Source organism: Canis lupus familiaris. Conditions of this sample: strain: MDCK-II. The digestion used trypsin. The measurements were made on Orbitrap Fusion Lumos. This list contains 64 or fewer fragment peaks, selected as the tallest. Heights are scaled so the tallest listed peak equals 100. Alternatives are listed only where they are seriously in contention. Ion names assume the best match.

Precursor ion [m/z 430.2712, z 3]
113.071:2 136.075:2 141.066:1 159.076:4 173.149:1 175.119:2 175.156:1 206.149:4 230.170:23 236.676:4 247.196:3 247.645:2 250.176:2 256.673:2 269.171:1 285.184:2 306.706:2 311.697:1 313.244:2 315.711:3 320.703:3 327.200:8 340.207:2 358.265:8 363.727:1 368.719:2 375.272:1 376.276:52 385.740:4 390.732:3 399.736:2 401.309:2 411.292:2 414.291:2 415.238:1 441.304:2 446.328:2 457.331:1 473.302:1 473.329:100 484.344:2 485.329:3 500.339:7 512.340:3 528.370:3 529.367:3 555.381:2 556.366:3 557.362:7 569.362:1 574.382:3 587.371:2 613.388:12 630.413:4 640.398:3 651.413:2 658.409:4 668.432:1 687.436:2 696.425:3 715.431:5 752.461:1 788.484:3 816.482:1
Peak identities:
141.07  internal GT-H2O
159.08  internal GT
206.15  b2-H2O++
230.17  tag ion
320.70  b5-H2O++
358.27  b1
376.28  y1
399.74  b7-H2O++
401.31  a2
411.29  b2-H2O
473.33  y2
500.34  b3
529.37  a4
556.37  y3-H2O
557.36  b4
574.38  y3
613.39  y4-H2O
630.41  a5
640.40  b5-H2O
658.41  b5
687.44  a6
715.43  b6
788.48  a7
816.48  b7
Putative peptide: (tmt)-KAAGTGTPK(tmt) (prob. 0.60); or K(tmt)AAGTGTPK(tmt) (prob. 0.25)